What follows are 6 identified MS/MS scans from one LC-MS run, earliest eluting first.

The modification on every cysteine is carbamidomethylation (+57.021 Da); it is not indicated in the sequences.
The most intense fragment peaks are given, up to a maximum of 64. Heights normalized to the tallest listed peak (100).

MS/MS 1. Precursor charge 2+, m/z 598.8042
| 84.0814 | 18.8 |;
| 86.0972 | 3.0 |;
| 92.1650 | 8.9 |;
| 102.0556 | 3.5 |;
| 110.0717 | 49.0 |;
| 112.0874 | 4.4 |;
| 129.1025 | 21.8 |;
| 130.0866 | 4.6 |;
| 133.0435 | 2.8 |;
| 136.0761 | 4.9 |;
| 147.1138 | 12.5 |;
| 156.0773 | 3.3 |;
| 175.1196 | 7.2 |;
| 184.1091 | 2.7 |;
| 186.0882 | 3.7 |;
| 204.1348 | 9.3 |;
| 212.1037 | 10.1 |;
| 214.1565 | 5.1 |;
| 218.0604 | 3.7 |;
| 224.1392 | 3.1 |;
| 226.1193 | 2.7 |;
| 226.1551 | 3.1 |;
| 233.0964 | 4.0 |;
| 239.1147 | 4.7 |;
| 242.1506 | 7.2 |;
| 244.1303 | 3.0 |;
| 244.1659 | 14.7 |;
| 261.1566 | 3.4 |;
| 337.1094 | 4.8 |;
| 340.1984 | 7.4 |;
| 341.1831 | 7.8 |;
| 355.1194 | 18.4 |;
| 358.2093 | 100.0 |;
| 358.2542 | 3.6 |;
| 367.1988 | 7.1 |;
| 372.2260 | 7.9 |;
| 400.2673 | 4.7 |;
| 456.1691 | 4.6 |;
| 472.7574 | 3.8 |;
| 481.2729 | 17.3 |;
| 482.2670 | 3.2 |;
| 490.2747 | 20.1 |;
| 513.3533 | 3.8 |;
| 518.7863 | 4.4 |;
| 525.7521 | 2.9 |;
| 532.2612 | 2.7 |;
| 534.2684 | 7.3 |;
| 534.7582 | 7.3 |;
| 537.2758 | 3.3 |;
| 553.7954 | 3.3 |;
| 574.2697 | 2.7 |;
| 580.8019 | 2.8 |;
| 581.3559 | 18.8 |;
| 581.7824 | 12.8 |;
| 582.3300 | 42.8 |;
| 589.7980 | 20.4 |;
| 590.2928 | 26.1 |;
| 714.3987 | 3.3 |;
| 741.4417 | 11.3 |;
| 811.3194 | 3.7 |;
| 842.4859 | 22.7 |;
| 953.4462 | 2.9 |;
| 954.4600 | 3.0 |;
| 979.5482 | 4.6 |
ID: CGHTNNLRPK
Est. probability: 0.99
Calculated mass: 1195.5880 Da
Matched peaks: {"imm. H": 110.07, "p-NH3²⁺": 590.29, "y7": 842.49, "y1-H2O": 129.10, "p-H2O²⁺": 589.80, "y8²⁺": 490.27, "imm. K-NH3": 84.08, "b3": 355.12, "y8-H2O²⁺": 481.27, "y2": 244.17, "y1": 147.11, "y6": 741.44, "b3-H2O": 337.11, "y3": 400.27, "b4": 456.17, "y8": 979.55, "y1-NH3": 130.09, "imm. R-NH3": 112.09, "y9²⁺": 518.79, "y4": 513.35, "b2": 218.06, "y2-H2O": 226.16, "imm. L/I": 86.10, "b8": 953.45, "b9²⁺": 525.75, "a1": 133.04}

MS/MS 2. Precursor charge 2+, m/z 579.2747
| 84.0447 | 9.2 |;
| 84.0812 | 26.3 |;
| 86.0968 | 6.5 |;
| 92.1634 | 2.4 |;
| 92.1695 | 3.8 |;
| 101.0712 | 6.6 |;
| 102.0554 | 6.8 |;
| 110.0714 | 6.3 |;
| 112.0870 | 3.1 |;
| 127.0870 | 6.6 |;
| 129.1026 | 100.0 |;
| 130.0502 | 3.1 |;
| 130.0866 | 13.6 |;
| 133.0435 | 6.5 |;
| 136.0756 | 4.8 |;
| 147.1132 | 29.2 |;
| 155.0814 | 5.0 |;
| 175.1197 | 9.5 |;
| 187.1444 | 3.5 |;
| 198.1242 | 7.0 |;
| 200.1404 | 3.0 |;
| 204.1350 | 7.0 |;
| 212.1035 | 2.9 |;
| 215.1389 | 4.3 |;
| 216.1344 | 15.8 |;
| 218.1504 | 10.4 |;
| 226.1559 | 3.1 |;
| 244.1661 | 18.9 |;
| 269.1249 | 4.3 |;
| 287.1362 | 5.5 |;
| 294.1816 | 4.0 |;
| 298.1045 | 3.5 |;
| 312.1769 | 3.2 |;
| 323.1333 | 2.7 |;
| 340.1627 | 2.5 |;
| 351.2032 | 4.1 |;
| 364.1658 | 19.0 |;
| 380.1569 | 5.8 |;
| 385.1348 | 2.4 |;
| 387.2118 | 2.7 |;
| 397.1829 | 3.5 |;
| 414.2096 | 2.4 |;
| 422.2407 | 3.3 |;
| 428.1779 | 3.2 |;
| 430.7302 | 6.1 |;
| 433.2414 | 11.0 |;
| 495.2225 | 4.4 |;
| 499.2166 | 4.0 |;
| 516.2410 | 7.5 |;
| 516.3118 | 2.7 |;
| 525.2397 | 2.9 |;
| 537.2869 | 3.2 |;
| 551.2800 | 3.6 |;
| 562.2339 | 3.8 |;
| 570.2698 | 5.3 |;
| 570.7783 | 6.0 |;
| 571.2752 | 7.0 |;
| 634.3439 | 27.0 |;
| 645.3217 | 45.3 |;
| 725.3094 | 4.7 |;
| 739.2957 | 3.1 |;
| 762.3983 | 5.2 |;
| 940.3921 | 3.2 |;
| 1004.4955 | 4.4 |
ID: (-17.03)-QGESKPDSQAK
Est. probability: 0.99
Calculated mass: 1156.5360 Da
Matched peaks: {"y1-H2O": 129.10, "y6": 645.32, "y1": 147.11, "imm. K-NH3": 84.08, "y1-NH3": 130.09, "y4": 433.24, "y2": 218.15, "a1": 84.04, "imm. E": 102.06, "imm. Q": 101.07, "y8²⁺": 430.73, "SQA internal": 287.14, "p-H2O²⁺": 570.27, "b7": 725.31, "b5-H2O": 495.22, "PDSQA internal": 499.22, "b3": 298.10, "PDSQ internal": 428.18, "y2-H2O": 200.14, "y7²⁺": 387.21, "b4": 385.13}
Likely co-fragmented peptide: GPGGQQPPQHR, charge 2, m/z 579.79; its peaks: b2 155.08, y1 175.12, b3 212.10, b4 269.12, y2 312.18, b5 397.18, b6 525.24, y4 537.29, y5 634.34, y6 762.40

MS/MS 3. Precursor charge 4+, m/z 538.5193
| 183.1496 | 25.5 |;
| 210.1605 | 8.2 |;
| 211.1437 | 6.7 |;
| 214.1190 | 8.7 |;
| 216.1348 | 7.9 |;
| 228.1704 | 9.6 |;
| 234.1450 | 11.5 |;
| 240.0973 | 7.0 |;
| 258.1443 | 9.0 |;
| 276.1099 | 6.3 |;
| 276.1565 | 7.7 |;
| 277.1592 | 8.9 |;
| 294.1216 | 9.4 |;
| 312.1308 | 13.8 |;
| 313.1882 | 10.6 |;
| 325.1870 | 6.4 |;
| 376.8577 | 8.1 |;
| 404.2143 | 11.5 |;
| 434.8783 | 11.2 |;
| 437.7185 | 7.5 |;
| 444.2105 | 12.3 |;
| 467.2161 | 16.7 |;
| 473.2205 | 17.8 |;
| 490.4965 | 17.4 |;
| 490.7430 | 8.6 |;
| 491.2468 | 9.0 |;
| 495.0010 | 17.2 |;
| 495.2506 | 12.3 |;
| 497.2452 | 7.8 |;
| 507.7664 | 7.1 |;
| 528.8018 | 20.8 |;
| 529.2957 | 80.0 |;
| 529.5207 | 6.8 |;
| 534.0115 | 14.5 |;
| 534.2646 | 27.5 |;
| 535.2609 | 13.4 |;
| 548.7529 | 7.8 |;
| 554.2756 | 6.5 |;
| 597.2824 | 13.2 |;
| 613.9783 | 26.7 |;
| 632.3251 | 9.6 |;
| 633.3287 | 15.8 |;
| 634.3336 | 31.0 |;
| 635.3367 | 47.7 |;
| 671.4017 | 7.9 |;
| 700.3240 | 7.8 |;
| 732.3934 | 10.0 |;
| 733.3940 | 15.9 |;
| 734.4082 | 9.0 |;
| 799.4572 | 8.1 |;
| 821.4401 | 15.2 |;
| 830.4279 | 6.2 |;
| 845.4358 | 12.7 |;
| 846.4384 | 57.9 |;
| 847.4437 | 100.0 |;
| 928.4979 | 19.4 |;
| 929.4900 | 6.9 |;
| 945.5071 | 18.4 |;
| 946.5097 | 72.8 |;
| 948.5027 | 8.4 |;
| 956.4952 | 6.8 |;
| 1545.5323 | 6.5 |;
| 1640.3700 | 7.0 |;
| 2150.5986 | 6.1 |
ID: SSHGSSKPQEAPHSVTAASASK
Est. probability: 0.90
Calculated mass: 2150.0352 Da
Matched peaks: {"y7": 635.34, "p-NH3⁴⁺": 534.26, "y19³⁺": 613.98, "b14³⁺": 473.22, "y20⁴⁺": 495.00, "y9": 821.44, "p-H2O⁴⁺": 534.01, "b3": 312.13, "b12²⁺": 597.28, "b13³⁺": 444.21, "y20⁴⁺ isotope": 495.25, "y2": 234.15, "SKP internal": 313.19, "b3-H2O": 294.12, "y8": 734.41, "y2-H2O": 216.13, "b14-H2O²⁺": 700.32, "b11²⁺": 548.75}

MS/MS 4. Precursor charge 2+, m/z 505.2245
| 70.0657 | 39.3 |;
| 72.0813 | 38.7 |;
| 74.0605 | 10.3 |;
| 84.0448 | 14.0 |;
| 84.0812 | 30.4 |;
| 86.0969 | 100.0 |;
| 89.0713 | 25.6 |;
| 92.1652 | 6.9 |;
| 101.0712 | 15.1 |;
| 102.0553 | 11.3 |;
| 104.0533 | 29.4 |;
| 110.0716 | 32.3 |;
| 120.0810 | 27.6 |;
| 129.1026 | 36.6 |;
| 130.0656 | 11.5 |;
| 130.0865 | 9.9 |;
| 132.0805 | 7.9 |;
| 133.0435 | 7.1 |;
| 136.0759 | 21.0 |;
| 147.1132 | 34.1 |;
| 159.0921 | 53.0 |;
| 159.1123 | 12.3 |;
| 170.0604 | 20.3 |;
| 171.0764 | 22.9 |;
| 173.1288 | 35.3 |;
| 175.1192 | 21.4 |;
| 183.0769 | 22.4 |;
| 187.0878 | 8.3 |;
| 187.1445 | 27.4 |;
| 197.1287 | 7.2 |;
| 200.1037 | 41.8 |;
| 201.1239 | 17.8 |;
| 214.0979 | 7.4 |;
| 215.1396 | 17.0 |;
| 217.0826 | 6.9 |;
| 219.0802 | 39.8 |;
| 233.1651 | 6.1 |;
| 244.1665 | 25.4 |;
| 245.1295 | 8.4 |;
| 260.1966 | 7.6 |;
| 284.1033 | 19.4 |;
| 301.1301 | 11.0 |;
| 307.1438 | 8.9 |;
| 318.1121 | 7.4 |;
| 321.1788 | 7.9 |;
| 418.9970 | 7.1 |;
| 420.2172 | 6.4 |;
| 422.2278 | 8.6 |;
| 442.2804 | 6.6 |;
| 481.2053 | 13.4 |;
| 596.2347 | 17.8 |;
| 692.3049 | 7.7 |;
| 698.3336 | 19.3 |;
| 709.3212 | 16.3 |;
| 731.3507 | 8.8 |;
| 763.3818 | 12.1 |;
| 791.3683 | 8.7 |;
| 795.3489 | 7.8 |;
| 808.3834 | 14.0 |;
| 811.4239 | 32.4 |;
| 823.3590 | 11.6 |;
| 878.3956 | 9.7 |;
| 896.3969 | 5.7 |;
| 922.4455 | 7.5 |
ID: WNIDSSCK
Est. probability: 0.99
Calculated mass: 1008.4335 Da
Matched peaks: {"imm. L/I": 86.10, "imm. W": 159.09, "y1-H2O": 129.10, "y1": 147.11, "imm. K-NH3": 84.08, "b2-NH3": 284.10, "y5": 596.23, "y6": 709.32, "y4": 481.21, "y7": 823.36, "b2": 301.13, "y1-NH3": 130.09, "y2": 307.14, "imm. C(cam)": 133.04}
Likely co-fragmented peptide: AQLFETSSK, charge 2, m/z 505.76; its peaks: b2 200.10, y3 321.18, y4 422.23, y6 698.33, y7 811.42

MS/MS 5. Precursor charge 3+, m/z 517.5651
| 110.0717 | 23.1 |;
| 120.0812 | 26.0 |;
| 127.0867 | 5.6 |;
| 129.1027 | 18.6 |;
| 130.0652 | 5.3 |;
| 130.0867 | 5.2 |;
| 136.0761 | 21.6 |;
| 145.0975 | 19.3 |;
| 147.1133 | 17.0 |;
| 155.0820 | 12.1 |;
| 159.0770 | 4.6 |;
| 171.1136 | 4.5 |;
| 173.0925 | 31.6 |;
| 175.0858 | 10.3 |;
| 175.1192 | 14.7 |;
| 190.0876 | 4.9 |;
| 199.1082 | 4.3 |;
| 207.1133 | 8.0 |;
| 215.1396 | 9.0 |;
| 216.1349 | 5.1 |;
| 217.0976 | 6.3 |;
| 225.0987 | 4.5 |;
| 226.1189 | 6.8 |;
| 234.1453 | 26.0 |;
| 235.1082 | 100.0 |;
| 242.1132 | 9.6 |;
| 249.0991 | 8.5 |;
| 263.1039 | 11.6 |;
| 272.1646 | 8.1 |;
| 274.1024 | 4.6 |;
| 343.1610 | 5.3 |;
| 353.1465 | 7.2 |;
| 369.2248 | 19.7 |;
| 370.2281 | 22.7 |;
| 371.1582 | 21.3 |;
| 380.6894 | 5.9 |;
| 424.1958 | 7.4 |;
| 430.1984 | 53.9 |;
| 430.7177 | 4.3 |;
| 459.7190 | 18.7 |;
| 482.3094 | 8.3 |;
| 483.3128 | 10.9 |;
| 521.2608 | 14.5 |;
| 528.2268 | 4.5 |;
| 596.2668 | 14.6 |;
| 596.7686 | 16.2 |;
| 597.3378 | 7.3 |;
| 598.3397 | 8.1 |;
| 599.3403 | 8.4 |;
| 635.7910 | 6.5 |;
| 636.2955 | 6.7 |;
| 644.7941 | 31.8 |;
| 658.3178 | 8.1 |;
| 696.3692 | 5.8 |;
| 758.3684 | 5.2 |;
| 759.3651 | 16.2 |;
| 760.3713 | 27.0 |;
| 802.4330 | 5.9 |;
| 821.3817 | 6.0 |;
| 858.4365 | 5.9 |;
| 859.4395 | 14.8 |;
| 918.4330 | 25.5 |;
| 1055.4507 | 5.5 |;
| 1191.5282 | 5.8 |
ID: DFPGSEPYHSAESK
Est. probability: 0.99
Calculated mass: 1549.6685 Da
Matched peaks: {"a2": 235.11, "y12³⁺": 430.20, "y12²⁺": 644.79, "y3-H2O²⁺": 173.09, "imm. F": 120.08, "y2": 234.15, "y8": 918.43, "imm. H": 110.07, "imm. Y": 136.08, "PGSE internal": 371.16, "y8²⁺": 459.72, "y1-H2O": 129.10, "y1": 147.11, "y11²⁺ isotope": 596.77, "y11²⁺": 596.27, "y5": 521.26, "PG internal": 155.08, "b2": 263.10, "PGS internal": 242.11, "y6": 658.32, "y12-H2O²⁺ isotope": 636.30, "y12-H2O²⁺": 635.79, "y7": 821.38, "y11": 1191.53, "PG-CO internal": 127.09, "y1-NH3": 130.09, "y2-H2O": 216.13, "GSE internal": 274.10, "SA internal": 159.08, "HS internal": 225.10}

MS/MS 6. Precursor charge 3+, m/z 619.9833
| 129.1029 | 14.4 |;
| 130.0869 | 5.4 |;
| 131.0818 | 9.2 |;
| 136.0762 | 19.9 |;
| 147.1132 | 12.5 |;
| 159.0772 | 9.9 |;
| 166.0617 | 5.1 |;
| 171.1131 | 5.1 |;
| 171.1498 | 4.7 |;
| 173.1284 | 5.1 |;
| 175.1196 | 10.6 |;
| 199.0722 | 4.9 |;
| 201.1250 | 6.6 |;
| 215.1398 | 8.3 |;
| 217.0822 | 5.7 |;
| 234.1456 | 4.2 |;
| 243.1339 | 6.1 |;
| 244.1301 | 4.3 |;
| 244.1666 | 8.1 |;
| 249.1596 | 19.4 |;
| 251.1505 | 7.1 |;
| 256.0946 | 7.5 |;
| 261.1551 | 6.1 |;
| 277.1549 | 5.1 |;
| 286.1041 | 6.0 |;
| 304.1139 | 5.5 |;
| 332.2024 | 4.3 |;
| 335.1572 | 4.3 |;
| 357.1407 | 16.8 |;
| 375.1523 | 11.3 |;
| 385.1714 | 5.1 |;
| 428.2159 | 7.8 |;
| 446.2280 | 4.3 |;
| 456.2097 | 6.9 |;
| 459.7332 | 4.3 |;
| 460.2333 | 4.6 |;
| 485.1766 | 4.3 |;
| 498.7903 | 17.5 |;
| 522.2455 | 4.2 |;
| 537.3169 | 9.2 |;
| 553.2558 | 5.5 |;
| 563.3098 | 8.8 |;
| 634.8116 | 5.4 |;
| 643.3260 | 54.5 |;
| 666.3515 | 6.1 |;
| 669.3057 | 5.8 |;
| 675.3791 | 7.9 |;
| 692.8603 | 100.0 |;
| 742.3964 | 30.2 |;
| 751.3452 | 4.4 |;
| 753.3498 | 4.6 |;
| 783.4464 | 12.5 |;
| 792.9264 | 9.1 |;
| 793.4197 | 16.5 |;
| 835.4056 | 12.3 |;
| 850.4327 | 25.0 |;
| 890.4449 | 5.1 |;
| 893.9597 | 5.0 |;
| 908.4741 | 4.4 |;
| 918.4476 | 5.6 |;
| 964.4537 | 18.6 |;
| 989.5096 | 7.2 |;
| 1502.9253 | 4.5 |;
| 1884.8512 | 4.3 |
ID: ASDTVVCEGRPQVLNGR
Est. probability: 0.99
Calculated mass: 1856.9163 Da
Matched peaks: {"y12²⁺": 692.86, "y11²⁺": 643.33, "y13²⁺": 742.40, "y15²⁺": 850.43, "y9²⁺": 498.79, "b4-H2O": 357.14, "y7": 783.45, "b4": 375.15, "y1": 175.12, "b2": 159.08, "a2": 131.08, "y14²⁺": 792.93, "y10²⁺": 563.31, "b3-H2O": 256.09, "b5-H2O": 456.21, "TV internal": 201.13, "SDT-H2O internal": 286.10, "DT internal": 217.08, "SDT internal": 304.11, "y11-NH3²⁺": 634.81, "TV-CO internal": 173.13, "y16²⁺": 893.96, "DT-H2O internal": 199.07}

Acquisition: The origin of the sample is Mus musculus. Whole mouse brain lysed in SDC, reduced/alkylated, trypsin digested, HLB-SPE cleanup; Easy-nLC 1000 with 7 cm C18-AQ column, 12 or 120 min gradients, Q Exactive positive mode, top-15 DDA HCD. Experimental condition: material: brain tryptic digest; dose: 100 ng peptide injected. Enzymatic digestion was performed using trypsin. Recorded with HCD fragmentation (instrument: Q Exactive).